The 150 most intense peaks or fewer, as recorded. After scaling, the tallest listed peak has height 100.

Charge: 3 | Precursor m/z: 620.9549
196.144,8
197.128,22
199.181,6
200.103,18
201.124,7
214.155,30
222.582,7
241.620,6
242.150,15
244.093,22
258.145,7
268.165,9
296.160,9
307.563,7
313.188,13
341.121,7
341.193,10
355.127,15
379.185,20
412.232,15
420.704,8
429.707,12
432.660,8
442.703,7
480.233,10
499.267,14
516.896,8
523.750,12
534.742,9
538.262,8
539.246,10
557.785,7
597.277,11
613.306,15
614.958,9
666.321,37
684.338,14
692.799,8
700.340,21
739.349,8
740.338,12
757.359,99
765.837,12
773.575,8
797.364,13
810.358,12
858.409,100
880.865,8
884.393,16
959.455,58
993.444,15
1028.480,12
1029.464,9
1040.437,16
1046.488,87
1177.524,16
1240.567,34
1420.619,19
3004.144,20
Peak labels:
ion	m/z
y3	341.193
y4	412.232
y5	499.267
y6	613.306
y7	700.340
y8	757.359
y8++	379.185
y9	858.409
y9++	429.707
y10	959.455
y10++	480.233
y11	1046.488
y11++	523.750
y12	1177.524
y14	1420.619
y15+++	516.896
y16++	810.358
b2	242.150
b3	313.188
b6	684.338
y5-NH3++	241.620
y8-H2O	739.349
y8-NH3	740.338
y9-H2O++	420.704
y11-H2O	1028.480
y11-NH3	1029.464
y15-H2O++	765.837
b3-NH3	296.160
b5-H2O	538.262
b5-NH3	539.246
b6-H2O	666.321
b7-H2O	797.364
b8-H2O	884.393
a2	214.155
p-H2O+++	614.958
internal-AQ	200.103
internal-QD	244.093
Candidate: QLAQDQMSTTGSNSAGHK [99%]
Molecular formula: C73H121N25O30S
Theoretical neutral mass: 1859.8432 Da
Mass error: -0.2 ppm
Matched intensity: 77%
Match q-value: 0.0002

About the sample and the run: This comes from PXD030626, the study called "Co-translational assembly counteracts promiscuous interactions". Organism of origin: Saccharomyces cerevisiae. Sample details: material: affinity pull-down eluate. Proteins were subjected to digestion with trypsin. Instrument = Orbitrap Fusion Lumos. The software merged each recognised isotope cluster into one peak at charge 1.